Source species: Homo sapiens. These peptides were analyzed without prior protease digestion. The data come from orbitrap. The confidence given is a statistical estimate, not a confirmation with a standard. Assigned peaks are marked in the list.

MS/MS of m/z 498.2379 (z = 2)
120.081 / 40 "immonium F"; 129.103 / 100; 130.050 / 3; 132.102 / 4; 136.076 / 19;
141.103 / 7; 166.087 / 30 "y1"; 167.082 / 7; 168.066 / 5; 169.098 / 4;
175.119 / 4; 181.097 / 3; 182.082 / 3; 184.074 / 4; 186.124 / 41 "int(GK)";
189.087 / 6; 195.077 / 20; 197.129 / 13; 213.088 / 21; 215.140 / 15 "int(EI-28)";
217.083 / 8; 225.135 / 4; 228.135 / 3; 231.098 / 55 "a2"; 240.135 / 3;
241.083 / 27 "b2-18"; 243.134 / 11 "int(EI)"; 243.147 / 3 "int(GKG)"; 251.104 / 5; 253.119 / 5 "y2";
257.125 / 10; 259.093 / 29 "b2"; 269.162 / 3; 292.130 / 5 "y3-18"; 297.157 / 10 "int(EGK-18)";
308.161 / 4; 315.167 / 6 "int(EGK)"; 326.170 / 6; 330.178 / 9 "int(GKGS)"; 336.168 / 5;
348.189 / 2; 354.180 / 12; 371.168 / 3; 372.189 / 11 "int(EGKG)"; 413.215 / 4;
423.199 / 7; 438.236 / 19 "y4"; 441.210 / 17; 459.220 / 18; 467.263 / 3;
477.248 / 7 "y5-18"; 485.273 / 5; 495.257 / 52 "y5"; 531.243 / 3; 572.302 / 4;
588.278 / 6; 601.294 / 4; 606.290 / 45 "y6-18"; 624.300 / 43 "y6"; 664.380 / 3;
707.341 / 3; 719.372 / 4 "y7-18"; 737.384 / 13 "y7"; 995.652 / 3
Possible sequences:
  EEIEGKGSF (99%)
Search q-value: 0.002 | Observed mass: 994.461 Da | Order not fixed by the main ion series: K6-G7